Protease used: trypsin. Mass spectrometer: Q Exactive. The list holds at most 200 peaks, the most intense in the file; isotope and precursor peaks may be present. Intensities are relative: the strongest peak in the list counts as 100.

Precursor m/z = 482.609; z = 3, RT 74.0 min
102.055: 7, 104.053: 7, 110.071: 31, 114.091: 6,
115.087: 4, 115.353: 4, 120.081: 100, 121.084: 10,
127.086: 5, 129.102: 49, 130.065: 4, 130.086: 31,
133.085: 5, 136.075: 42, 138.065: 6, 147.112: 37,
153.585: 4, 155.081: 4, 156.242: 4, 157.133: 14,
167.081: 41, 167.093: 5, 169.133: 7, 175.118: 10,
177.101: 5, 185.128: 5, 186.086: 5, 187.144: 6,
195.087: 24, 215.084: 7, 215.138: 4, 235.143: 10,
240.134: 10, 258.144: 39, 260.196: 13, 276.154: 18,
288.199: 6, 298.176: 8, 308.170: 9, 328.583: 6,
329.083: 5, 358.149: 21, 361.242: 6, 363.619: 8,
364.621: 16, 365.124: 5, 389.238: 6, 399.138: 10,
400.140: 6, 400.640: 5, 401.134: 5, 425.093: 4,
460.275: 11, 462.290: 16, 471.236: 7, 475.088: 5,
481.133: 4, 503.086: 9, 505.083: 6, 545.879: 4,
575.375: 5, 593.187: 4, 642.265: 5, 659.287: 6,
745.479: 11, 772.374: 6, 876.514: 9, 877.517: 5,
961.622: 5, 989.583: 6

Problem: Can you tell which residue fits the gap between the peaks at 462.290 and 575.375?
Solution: Between the peaks lies a gap of 113.085, matching leucine or isoleucine (L/I), for which the residue mass is 113.084.

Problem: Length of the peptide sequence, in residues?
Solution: It has 13 residues.

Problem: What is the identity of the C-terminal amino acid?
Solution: Lysine, written K.

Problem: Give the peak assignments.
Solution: y1 +K 147.112, y2 +L 260.196, y3 +T 361.242, y4 +T 462.290, y5 +L 575.375, y7 +GL 745.479, y8 +M 876.514, y1-18 129.102, y1-17 130.086, a2 235.143, internal-GHL 308.170, internal-YGH 358.149, internal-YGHL 471.236, imm M 104.053, imm H 110.071, imm Y 136.075, y8 iso1 877.517

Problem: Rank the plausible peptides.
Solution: VYGHLMGLLTTLK (prob. 99%)

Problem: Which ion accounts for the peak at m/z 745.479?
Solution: Ion: y7. m/z: 745.479. Corresponds to the last 7 residues (GLLTTLK), charge 1+.

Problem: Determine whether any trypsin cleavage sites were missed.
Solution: No missed cleavages.